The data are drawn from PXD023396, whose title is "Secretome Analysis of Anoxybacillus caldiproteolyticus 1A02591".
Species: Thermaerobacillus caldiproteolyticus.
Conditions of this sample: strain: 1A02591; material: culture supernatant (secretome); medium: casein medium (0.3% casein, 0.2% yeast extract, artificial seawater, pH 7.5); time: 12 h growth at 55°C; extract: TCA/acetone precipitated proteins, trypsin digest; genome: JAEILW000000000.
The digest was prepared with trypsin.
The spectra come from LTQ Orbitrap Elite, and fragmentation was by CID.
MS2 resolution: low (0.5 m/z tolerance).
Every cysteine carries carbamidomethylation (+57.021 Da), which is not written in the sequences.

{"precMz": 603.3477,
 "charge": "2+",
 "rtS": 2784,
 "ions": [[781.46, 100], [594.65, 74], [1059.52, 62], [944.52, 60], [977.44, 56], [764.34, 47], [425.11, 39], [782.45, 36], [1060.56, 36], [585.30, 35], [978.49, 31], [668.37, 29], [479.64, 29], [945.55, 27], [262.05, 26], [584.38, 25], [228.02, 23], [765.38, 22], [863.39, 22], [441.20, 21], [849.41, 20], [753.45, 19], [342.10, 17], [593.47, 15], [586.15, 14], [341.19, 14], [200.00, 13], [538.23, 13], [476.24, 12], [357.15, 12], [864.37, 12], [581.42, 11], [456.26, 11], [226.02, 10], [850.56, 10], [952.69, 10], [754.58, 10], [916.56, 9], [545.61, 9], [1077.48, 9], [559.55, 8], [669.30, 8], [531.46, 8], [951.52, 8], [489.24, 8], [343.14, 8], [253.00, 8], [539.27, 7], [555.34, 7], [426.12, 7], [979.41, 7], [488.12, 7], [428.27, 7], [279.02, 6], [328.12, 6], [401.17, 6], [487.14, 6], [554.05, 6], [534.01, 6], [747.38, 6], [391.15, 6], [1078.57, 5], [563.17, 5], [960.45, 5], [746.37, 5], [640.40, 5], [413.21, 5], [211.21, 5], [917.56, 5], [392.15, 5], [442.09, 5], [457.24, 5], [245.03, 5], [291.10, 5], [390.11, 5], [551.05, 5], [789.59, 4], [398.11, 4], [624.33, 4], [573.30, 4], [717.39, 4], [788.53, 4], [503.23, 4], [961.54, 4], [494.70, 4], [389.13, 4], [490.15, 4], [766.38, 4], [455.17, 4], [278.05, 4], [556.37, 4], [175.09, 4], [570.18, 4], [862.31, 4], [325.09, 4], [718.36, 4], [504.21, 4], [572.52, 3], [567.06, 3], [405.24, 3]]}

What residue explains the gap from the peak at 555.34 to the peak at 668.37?
A gap of 113.03 fits leucine or isoleucine (L/I), residue mass 113.08.

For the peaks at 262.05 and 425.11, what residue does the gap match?
Delta = 163.06; match: tyrosine (Y) (residue mass 163.06).

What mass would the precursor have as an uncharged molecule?
(m/z − 1.00728) × 2 = 1204.681 Da.

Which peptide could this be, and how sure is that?
* VTRPTLIYDK (very high)

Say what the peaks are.
b_7 (781.46), prec-H2O^2 (594.65), b_9 (1059.52), b_8 (944.52), y_3 (425.11), b_7 13C (782.45), b_9 13C (1060.56), b_6 (668.37), b_8 13C (945.55), y_2 (262.05), y_7 (849.41), a_7 (753.45), y_4 (538.23), b_3 (357.15), y_7 13C (850.56), b_6 13C (669.30), b_5 (555.34), y_3 13C (426.12), a_6 (640.40), y_2-NH3 (245.03), y_8^2 (503.23)